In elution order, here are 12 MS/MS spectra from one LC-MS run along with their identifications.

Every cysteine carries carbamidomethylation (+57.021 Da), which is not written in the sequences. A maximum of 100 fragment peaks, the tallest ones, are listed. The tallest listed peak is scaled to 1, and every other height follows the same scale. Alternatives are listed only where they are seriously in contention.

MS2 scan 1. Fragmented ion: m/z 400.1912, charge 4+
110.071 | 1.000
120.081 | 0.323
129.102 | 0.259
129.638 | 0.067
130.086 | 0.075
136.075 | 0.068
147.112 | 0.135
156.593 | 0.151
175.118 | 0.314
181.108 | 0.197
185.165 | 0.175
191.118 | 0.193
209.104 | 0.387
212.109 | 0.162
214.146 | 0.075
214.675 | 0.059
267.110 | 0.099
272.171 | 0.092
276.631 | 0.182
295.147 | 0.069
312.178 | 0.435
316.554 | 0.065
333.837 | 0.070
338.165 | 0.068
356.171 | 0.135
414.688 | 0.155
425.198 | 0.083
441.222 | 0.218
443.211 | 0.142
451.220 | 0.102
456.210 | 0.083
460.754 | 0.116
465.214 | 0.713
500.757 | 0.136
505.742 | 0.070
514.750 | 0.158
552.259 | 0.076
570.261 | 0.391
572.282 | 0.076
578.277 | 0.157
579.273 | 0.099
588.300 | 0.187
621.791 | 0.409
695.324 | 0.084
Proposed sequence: HAFSGGRDTVEEHR
How sure: almost certain
Lower-ranked matches: n/a
Explained intensity: 77%
Identified fragments:
- 110.071: immonium H
- 120.081: immonium F
- 156.593: y2^2
- 175.118: y1
- 181.108: a2
- 209.104: b2
- 212.109: y3-18^2
- 267.110: internal EH
- 276.631: y4-18^2
- 295.147: y2-17
- 312.178: y2
- 338.165: b3-18
- 356.171: b3
- 414.688: b8^2
- 425.198: b4-18
- 441.222: y3
- 443.211: b4
- 456.210: b9-18^2
- 465.214: b9^2
- 505.742: b10-18^2
- 514.750: b10^2
- 552.259: y4-18
- 570.261: y4
- 578.277: y10^2
- 579.273: b11^2
- 621.791: y11^2
- 695.324: y12^2

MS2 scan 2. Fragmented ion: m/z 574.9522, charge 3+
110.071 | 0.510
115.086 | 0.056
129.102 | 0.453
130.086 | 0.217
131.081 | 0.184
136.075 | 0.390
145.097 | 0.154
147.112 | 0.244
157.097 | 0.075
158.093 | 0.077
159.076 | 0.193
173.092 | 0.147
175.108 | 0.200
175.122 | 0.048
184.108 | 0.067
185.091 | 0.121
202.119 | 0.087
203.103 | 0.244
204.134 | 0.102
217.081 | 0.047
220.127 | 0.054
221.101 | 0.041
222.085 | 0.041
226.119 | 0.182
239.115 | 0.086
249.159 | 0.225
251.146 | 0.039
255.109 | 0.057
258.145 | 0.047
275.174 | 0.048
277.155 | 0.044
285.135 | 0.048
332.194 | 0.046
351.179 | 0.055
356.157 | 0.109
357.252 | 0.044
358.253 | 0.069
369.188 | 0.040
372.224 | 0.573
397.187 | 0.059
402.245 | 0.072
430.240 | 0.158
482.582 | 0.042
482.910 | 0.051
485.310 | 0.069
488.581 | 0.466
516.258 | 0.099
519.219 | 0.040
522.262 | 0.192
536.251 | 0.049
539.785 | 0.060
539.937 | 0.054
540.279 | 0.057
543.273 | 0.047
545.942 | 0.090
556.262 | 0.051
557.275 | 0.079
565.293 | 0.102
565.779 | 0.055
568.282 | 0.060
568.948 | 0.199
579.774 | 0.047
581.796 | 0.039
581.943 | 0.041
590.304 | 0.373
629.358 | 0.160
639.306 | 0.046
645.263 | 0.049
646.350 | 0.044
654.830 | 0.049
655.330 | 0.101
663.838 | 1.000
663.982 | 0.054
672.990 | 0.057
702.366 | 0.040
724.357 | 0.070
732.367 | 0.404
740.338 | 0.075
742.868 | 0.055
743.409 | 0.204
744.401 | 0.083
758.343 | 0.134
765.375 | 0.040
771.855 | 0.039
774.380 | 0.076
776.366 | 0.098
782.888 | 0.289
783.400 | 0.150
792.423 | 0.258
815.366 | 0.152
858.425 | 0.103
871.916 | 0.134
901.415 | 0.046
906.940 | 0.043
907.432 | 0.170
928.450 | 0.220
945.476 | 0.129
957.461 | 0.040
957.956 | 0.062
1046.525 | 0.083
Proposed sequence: SATHFTGRYHYLGGR
How sure: almost certain
Lower-ranked matches: n/a
Explained intensity: 39%
Identified fragments:
- 110.071: immonium H
- 131.081: a2
- 136.075: immonium Y
- 158.093: y1-17
- 159.076: b2
- 369.188: a4
- 397.187: b4
- 402.245: y4
- 488.581: y12^3
- 522.262: y13^3
- 539.785: y9^2
- 545.942: y14^3
- 568.948: prec-18^3
- 579.774: b10^2
- 581.796: y10-17^2
- 590.304: y10^2
- 654.830: y11-18^2
- 655.330: y11-17^2
- 663.838: y11^2
- 702.366: y6
- 732.367: y12^2
- 774.380: y13-17^2
- 782.888: y13^2
- 858.425: b8

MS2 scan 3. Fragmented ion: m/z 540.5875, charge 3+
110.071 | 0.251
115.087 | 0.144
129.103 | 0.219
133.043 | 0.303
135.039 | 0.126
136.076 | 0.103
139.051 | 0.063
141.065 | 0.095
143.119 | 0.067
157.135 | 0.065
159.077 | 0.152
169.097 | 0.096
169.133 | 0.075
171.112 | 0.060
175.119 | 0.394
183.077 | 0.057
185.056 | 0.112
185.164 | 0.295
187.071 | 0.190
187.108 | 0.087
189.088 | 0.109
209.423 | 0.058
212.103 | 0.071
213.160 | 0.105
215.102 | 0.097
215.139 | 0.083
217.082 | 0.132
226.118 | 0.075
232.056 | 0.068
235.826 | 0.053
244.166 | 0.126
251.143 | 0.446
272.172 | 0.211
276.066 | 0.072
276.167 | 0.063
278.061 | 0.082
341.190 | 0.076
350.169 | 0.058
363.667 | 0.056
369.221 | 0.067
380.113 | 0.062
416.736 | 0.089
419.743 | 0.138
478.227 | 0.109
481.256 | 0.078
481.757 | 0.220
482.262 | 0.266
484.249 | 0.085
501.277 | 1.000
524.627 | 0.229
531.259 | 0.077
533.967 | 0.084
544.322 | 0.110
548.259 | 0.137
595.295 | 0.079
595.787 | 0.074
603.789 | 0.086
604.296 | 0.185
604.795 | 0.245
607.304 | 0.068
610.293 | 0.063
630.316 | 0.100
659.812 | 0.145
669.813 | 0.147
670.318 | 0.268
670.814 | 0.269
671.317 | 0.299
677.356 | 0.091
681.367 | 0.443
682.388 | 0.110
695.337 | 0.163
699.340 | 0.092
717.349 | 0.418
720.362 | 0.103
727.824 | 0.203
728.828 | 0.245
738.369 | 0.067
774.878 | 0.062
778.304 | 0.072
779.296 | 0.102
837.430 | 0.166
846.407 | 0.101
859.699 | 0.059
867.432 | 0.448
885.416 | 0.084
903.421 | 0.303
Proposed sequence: VDNSSLTGESEPQTR
How sure: almost certain
Lower-ranked matches: n/a
Explained intensity: 25%
Identified fragments:
- 175.119: y1
- 187.108: a2
- 215.102: b2
- 251.143: y4^2
- 276.167: y2
- 350.169: y6-18^2
- 484.249: y4-17
- 501.277: y4
- 630.316: y5
- 699.340: b7-18
- 717.349: b7
- 846.407: y7
- 885.416: y8-18
- 903.421: b9

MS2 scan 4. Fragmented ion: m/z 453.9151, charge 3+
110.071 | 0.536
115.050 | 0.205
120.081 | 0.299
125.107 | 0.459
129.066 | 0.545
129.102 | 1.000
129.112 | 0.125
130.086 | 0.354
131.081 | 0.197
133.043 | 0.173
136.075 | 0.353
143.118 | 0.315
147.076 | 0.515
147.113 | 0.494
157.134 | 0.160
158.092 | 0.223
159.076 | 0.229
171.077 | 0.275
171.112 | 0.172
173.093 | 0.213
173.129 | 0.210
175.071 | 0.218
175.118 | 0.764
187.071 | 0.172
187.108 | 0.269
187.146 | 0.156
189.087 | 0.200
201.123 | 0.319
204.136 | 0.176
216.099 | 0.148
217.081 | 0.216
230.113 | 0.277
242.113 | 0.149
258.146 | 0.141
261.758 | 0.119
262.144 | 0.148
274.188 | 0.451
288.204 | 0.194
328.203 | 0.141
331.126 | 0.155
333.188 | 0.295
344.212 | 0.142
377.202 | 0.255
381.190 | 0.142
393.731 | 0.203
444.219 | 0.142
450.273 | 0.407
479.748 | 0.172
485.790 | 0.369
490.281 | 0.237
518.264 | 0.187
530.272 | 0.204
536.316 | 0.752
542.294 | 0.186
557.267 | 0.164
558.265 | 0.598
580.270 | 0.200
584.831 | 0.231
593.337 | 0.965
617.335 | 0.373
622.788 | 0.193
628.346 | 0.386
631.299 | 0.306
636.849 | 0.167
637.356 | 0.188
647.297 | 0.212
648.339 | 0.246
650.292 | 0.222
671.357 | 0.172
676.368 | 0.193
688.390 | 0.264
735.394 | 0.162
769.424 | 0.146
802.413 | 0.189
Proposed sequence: SSNTALLNREVR
How sure: almost certain
Lower-ranked matches: n/a
Explained intensity: 26%
Identified fragments:
- 129.112: immonium R
- 147.076: a2
- 158.092: y1-17
- 175.071: b2
- 175.118: y1
- 274.188: y2
- 393.731: y6^2
- 450.273: y7^2
- 485.790: y8^2
- 536.316: y9^2
- 593.337: y10^2
- 636.849: y11^2
- 637.356: y11^2 M+1
- 769.424: y6-17

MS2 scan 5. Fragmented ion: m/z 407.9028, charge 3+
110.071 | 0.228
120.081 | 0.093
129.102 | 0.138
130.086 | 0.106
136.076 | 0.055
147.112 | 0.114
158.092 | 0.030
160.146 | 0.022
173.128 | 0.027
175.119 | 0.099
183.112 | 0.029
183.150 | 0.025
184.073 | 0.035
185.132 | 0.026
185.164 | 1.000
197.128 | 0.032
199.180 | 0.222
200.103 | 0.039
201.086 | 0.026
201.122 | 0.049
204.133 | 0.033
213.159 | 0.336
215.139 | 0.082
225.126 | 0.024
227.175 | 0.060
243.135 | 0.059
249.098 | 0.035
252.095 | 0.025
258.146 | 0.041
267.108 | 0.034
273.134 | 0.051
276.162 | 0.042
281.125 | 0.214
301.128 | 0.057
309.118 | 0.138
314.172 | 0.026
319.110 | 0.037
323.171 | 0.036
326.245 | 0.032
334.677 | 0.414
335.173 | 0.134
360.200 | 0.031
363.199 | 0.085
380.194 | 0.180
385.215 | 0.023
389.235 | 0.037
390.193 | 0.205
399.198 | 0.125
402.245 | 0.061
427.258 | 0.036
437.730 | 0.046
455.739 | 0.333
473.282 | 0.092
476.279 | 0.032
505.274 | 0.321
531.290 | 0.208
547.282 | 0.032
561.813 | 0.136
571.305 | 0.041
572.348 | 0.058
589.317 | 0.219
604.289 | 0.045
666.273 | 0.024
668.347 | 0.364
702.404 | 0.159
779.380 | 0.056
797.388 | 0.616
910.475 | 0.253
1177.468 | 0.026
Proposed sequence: VLVIEHENLR
How sure: almost certain
Lower-ranked matches: n/a
Explained intensity: 64%
Identified fragments:
- 110.071: immonium H
- 158.092: y1-17
- 175.119: y1
- 185.164: a2
- 213.159: b2
- 215.139: internal IE-28
- 243.135: internal IE
- 249.098: internal EH-18
- 267.108: internal EH
- 326.245: internal LVI
- 334.677: y5^2
- 380.194: internal IEH
- 385.215: y3-17
- 390.193: y6-18^2
- 399.198: y6^2
- 402.245: y3
- 455.739: y7^2
- 505.274: y8^2
- 531.290: y4
- 561.813: y9^2
- 668.347: y5
- 779.380: y6-18
- 797.388: y6
- 910.475: y7

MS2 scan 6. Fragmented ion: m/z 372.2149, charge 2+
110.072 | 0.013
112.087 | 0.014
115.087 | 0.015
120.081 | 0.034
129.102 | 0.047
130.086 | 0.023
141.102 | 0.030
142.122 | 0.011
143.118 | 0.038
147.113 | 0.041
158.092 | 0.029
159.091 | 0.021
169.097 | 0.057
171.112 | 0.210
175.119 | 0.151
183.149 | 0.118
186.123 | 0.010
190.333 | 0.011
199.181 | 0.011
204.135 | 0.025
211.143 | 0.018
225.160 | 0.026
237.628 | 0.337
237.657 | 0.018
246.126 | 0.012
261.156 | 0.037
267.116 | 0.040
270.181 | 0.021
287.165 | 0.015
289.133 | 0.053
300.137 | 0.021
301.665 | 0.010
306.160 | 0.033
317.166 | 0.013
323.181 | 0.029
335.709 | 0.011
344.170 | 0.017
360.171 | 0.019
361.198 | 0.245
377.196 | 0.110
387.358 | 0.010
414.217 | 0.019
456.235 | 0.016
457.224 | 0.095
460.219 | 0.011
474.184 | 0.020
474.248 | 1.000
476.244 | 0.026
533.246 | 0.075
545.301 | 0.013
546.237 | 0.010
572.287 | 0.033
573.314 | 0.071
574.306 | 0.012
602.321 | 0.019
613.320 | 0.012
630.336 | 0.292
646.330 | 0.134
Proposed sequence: LGVPAMR
How sure: almost certain
Lower-ranked matches: n/a
Explained intensity: 68%
Identified fragments:
- 112.087: immonium R-17
- 141.102: internal PA-28
- 143.118: a2
- 158.092: y1-17
- 169.097: internal PA
- 171.112: b2
- 175.119: y1
- 237.628: y4^2
- 270.181: b3
- 287.165: y5^2
- 289.133: y2-17
- 300.137: internal PAM
- 306.160: y2
- 360.171: y3-17
- 377.196: y3
- 456.235: y4-18
- 457.224: y4-17
- 474.248: y4
- 573.314: y5
- 630.336: y6

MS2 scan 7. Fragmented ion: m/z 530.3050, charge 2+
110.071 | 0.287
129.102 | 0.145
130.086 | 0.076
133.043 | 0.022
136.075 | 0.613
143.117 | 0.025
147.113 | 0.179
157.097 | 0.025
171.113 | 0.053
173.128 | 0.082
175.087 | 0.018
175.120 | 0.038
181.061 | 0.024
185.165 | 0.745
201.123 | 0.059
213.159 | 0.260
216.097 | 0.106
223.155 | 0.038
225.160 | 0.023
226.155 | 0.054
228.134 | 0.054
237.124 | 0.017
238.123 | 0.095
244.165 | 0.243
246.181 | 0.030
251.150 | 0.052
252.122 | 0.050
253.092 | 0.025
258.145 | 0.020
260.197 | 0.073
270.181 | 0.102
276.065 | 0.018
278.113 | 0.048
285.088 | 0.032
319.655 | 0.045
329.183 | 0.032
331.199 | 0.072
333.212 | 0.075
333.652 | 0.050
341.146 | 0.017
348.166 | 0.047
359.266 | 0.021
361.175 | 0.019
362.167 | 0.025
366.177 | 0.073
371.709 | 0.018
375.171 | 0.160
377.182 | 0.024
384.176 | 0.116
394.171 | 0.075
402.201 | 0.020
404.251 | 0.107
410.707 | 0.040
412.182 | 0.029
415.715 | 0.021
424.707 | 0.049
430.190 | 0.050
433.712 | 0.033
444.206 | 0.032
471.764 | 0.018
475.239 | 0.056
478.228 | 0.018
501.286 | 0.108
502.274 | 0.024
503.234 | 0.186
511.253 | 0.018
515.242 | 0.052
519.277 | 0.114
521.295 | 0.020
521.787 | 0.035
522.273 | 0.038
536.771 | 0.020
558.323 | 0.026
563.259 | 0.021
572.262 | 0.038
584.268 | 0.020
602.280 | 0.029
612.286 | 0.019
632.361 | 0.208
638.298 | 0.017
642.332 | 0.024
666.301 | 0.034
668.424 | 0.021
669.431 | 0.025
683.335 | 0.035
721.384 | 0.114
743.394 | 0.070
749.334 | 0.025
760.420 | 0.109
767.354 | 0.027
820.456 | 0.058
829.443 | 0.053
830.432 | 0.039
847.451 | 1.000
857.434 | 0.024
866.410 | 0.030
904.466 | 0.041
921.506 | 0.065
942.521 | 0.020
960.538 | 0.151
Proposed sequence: VLSQLDASVK
How sure: almost certain
Lower-ranked matches: n/a
Explained intensity: 48%
Identified fragments:
- 129.102: y1-18
- 130.086: y1-17
- 147.113: y1
- 173.128: internal LS-28
- 185.165: a2
- 201.123: internal LS
- 213.159: b2
- 216.097: internal SQ
- 246.181: y2
- 258.145: internal ASV
- 329.183: internal LSQ
- 333.212: y3
- 371.709: y7-18^2
- 404.251: y4
- 415.715: y8-17^2
- 444.206: internal SQLD
- 471.764: y9-18^2
- 519.277: y5
- 521.295: prec-18^2
- 521.787: prec-17^2
- 632.361: y6
- 743.394: y7-17
- 760.420: y7
- 829.443: y8-18
- 830.432: y8-17
- 847.451: y8
- 942.521: y9-18
- 960.538: y9
Apparently also in the isolation window: HLDHYTVYNLSPK [z=3] - y2 244.165, b2 251.150, y3 331.199, b3 366.177, b4 503.234, y5 558.323, b5 666.301, y6 721.384, y7 820.456, b7 866.410, y8 921.506

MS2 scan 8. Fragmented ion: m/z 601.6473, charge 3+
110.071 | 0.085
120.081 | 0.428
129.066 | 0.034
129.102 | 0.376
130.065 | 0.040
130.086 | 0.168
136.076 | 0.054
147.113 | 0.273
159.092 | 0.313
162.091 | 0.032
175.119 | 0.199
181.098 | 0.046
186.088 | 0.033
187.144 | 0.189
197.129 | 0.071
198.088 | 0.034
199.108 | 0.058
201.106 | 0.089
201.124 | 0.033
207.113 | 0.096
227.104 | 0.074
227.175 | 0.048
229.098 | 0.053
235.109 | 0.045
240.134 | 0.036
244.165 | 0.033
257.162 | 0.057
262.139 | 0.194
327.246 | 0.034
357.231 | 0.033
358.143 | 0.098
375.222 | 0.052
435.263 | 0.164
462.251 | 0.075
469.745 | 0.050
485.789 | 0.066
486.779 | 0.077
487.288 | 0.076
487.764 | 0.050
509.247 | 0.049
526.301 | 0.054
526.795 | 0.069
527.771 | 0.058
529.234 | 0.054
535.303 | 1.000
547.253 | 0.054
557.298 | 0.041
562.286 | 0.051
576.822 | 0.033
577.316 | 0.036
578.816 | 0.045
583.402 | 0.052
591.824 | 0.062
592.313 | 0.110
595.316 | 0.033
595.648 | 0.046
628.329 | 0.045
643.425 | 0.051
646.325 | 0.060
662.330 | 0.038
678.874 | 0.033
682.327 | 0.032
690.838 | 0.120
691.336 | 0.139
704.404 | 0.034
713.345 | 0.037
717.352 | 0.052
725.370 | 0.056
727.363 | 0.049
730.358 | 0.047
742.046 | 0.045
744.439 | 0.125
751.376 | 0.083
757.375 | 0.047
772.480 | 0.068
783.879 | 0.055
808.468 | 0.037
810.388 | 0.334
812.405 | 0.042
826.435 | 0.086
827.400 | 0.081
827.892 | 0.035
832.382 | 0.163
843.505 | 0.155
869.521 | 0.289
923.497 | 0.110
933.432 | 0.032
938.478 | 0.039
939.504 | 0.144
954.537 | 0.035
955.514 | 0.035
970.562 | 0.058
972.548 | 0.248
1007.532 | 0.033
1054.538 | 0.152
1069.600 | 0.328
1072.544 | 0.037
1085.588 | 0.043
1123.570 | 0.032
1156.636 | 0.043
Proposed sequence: [Gln->pyro-Glu]-QSFTTVADTPENLRLK
How sure: almost certain
Lower-ranked matches: n/a
Explained intensity: 22%
Identified fragments:
- 120.081: immonium F
- 129.102: y1-18
- 130.086: y1-17
- 147.113: y1
- 435.263: y7^2
- 485.789: y8^2
- 578.816: y10^2
- 595.648: prec-18^3
- 643.425: y5
- 678.874: y12^2
- 772.480: y6
- 869.521: y7
- 970.562: y8
- 1085.588: y9
- 1156.636: y10

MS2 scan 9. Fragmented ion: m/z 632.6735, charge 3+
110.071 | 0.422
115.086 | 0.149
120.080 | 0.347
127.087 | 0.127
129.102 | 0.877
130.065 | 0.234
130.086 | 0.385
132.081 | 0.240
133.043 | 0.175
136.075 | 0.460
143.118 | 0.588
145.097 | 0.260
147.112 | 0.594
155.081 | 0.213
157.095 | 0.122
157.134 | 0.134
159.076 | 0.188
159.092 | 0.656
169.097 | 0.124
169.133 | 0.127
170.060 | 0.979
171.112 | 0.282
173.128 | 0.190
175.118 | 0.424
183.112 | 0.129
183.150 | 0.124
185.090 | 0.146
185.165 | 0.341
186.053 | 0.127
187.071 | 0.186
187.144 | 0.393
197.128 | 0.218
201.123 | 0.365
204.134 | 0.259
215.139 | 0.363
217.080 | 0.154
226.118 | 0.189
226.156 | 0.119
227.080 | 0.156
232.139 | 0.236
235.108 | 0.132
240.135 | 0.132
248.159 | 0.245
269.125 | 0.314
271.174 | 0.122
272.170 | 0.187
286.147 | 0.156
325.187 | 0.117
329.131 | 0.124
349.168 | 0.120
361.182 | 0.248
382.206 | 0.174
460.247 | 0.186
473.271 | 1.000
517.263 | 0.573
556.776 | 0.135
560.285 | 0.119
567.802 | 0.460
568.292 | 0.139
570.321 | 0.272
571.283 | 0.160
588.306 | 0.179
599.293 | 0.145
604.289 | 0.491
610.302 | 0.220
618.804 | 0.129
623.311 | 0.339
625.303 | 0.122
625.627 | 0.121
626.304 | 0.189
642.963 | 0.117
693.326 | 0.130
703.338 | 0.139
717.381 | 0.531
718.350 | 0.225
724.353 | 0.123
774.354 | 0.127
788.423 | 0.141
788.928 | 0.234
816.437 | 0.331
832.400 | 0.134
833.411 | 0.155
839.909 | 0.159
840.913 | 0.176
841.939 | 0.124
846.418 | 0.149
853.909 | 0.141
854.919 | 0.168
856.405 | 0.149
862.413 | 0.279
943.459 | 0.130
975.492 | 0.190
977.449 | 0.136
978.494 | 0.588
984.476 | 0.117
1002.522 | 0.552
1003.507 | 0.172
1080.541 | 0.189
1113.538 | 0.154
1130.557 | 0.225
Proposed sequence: LTAAGVGPVQGEVLSPASDK
How sure: almost certain
Lower-ranked matches: n/a
Explained intensity: 27%
Identified fragments:
- 129.102: y1-18
- 130.086: y1-17
- 147.112: y1
- 187.144: a2
- 197.128: b2-18
- 215.139: b2
- 325.187: internal PVQ
- 349.168: y3
- 382.206: internal GPVQ
- 517.263: y5
- 556.776: y11-18^2
- 570.321: b7
- 604.289: y6
- 717.381: y7
- 816.437: y8
- 984.476: y10-18
- 1002.522: y10
- 1080.541: b12
- 1113.538: y11-17
- 1130.557: y11

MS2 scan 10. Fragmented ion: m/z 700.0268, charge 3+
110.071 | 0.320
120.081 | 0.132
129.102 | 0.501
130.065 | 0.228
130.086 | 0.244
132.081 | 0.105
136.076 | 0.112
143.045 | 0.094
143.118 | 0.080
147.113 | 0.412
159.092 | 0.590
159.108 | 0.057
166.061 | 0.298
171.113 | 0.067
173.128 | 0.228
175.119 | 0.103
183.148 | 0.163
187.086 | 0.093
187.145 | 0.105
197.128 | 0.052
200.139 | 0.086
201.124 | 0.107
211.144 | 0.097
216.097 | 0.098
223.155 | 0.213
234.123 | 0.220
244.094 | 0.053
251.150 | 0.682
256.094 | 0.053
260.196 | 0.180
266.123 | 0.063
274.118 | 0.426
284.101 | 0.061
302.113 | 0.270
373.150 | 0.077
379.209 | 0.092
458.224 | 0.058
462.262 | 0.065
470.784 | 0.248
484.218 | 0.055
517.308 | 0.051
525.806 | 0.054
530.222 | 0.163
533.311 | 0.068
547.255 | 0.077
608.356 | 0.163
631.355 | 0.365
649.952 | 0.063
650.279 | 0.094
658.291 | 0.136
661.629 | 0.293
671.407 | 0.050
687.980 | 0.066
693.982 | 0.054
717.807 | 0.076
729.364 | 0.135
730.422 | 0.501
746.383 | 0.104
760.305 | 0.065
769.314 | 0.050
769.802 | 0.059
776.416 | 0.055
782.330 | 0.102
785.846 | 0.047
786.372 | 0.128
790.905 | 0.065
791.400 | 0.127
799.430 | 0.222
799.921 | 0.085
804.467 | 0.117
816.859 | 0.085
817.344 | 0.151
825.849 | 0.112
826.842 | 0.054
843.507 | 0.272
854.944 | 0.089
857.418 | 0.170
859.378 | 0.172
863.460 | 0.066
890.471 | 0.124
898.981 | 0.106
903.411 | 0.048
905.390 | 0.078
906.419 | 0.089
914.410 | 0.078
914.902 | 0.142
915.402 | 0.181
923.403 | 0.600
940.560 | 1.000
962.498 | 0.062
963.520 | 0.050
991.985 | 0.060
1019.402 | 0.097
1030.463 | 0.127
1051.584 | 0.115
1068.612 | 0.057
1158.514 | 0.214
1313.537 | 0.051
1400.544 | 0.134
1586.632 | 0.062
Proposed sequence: DWAKPGPYDQPLVNTLQR
How sure: almost certain
Lower-ranked matches: n/a
Explained intensity: 38%
Identified fragments:
- 136.076: immonium Y
- 159.092: immonium W
- 175.119: y1
- 274.118: a2
- 284.101: b2-18
- 302.113: b2
- 373.150: b3
- 458.224: b8^2
- 462.262: y8-17^2
- 470.784: y8^2
- 484.218: b4-17
- 517.308: y4
- 525.806: y9-18^2
- 530.222: internal PGPYD
- 631.355: y5
- 730.422: y6
- 790.905: y14-17^2
- 791.400: b14^2
- 799.430: y14^2
- 843.507: y7
- 854.944: y15-17^2
- 863.460: y15^2
- 890.471: y16-17^2
- 898.981: y16^2
- 940.560: y8
- 962.498: b17^2
- 1030.463: b9
- 1051.584: y9-17
- 1068.612: y9
- 1158.514: b10

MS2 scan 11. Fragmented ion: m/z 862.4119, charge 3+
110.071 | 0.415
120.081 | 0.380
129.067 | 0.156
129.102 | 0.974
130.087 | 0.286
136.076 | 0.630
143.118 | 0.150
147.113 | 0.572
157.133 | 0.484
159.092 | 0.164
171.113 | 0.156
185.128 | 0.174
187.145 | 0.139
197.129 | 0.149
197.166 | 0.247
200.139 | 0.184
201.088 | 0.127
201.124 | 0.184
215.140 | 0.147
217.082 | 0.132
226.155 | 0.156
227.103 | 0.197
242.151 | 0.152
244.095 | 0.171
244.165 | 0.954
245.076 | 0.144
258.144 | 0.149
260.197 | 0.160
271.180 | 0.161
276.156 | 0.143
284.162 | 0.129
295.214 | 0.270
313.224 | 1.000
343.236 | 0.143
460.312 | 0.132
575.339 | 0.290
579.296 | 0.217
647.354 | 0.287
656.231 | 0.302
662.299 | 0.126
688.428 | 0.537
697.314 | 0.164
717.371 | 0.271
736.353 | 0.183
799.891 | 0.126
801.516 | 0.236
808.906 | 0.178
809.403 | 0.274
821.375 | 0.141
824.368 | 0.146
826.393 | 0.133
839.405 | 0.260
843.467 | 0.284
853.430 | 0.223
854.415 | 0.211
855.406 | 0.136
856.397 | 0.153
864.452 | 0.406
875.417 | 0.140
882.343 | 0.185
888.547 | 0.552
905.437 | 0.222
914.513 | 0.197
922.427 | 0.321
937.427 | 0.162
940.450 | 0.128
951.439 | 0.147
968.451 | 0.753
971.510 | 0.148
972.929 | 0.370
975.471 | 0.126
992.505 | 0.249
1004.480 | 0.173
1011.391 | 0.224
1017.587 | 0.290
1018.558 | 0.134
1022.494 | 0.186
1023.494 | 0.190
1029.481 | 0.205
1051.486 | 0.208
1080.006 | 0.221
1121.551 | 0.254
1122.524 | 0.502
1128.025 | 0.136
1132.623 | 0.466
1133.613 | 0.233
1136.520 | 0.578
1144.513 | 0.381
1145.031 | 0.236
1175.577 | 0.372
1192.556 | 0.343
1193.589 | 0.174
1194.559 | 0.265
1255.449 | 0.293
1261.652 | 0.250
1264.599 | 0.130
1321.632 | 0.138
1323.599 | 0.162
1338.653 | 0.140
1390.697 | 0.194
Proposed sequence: ALQDQEHTVNQEAEQFEQAIEK
How sure: highly likely
Lower-ranked matches: n/a
Explained intensity: 29%
Identified fragments:
- 110.071: immonium H
- 120.081: immonium F
- 129.102: y1-18
- 130.087: y1-17
- 147.113: y1
- 157.133: a2
- 185.128: b2
- 258.144: y2-18
- 276.156: y2
- 697.314: b12^2
- 717.371: y6
- 856.397: prec-18^3
- 864.452: y7
- 975.471: y8-17
- 992.505: y8
- 1004.480: b9-18
- 1022.494: b9
- 1023.494: b9 M+1
- 1121.551: y9
- 1128.025: y19-18^2
- 1136.520: b10
- 1175.577: y10-17
- 1192.556: y20-17^2
- 1264.599: b11
- 1321.632: y11

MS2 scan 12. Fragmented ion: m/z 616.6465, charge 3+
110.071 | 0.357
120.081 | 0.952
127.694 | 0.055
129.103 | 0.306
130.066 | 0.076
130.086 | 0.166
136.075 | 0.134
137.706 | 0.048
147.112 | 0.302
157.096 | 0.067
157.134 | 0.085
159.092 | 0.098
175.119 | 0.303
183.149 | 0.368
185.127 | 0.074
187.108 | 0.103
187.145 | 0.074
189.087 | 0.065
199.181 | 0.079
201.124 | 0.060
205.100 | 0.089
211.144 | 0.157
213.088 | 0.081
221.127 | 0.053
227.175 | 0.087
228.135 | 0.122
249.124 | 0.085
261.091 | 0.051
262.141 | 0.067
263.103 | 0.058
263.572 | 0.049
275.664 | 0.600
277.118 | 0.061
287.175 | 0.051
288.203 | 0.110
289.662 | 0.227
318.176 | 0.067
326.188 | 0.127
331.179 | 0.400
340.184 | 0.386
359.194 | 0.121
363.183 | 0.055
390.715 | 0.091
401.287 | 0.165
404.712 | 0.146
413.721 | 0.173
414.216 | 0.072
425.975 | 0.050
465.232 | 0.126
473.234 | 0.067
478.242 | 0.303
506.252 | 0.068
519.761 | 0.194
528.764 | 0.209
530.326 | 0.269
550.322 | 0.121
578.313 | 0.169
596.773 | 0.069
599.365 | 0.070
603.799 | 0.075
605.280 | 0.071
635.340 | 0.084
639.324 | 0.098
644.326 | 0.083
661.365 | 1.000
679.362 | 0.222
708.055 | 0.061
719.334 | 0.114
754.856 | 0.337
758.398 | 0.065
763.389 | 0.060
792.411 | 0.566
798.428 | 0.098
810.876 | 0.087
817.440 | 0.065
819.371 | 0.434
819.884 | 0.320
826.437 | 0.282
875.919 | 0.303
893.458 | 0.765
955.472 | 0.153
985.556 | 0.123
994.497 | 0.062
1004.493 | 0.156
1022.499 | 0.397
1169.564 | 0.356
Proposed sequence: HRGNITFETMMEILR
How sure: almost certain
Lower-ranked matches: n/a
Explained intensity: 58%
Identified fragments:
- 110.071: immonium H
- 120.081: immonium F
- 175.119: y1
- 199.181: internal IL-28
- 221.127: internal TF-28
- 227.175: internal IL
- 228.135: internal NI
- 249.124: internal TF
- 261.091: internal ME
- 277.118: internal FE
- 288.203: y2
- 289.662: b5^2
- 331.179: b6-18^2
- 340.184: b6^2
- 401.287: y3
- 404.712: b7-18^2
- 413.721: b7^2
- 465.232: b4
- 478.242: b8^2
- 519.761: b9-18^2
- 528.764: b9^2
- 530.326: y4
- 550.322: a5
- 578.313: b5
- 661.365: y5
- 679.362: b6
- 792.411: y6
- 826.437: b7
- 893.458: y7
- 955.472: b8
- 1004.493: y8-18
- 1022.499: y8
- 1169.564: y9

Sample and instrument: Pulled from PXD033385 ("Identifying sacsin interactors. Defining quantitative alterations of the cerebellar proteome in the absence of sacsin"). The study covers Homo sapiens and Mus musculus. Experimental condition: strain: C57BL/6; material: cerebellum; genotype: wild type; extract: whole tissue lysate (8 M urea); method: Orbitrap Exploris 480. For digestion, trypsin was used. How were the ions fragmented? By HCD.